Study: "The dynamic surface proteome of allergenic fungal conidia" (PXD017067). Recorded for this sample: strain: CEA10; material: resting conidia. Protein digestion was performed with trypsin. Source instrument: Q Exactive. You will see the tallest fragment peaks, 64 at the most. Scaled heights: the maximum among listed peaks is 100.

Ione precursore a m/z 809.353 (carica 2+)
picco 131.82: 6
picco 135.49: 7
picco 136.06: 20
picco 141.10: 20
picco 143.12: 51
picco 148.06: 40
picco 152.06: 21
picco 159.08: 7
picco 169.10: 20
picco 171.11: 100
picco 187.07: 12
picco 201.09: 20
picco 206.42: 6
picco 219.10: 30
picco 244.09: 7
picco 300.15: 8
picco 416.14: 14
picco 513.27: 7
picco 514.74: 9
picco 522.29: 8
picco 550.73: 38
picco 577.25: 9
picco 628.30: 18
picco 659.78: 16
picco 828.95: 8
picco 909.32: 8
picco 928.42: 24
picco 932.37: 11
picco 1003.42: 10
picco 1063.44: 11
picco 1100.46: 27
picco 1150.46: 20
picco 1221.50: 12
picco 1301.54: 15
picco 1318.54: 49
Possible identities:
1) VAEPASTRDGAGDGDAE (0.90)
PTMs: none | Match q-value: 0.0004 | Source protein: Uncharacterized protein (AFUA_2G05635, A4D9W2) | Location: 85-101 | Cleavage: one end was not made by the enzyme
Ion assignments:
internal PA-CO 141.10
a2 143.12
y1 148.06
internal AS 159.08
internal PA 169.10
b2 171.11
internal DA 187.07
y2-H2O 201.09
y2 219.10
internal DGA 244.09
b3 300.15
y14^2 659.78
y11 1063.44
y12 1150.46
y13 1221.50
y14-NH3 1301.54
y14 1318.54